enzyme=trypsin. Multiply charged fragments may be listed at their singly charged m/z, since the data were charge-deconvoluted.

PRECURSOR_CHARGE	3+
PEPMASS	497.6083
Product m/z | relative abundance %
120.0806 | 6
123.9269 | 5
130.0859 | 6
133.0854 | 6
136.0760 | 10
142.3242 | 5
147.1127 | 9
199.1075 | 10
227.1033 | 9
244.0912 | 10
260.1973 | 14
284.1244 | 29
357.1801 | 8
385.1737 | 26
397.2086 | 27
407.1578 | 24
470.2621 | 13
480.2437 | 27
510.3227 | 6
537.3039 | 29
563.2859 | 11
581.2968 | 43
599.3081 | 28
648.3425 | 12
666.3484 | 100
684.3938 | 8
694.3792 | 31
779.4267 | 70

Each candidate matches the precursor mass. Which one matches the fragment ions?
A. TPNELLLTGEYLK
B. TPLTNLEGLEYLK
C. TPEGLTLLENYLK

Answer: C (TPEGLTLLENYLK).

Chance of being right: 0.99
Peak identities: y5+ = 666.3484, y6+ = 779.4267, b6-H2O+ = 581.2968, b7-H2O+ = 694.3792, y4+ = 537.3039, internal-PEG = 284.1244, b6+ = 599.3081, internal-PEGL = 397.2086, b5-H2O+ = 480.2437, b4+ = 385.1737, internal-ENY = 407.1578, y2+ = 260.1973, internal-LLEN = 470.2621, y5-H2O+ = 648.3425, b2+ = 199.1075, immonium Y = 136.0760, internal-EN = 244.0912, y1+ = 147.1127, internal-PE = 227.1033, a4+ = 357.1801, y1-NH3+ = 130.0859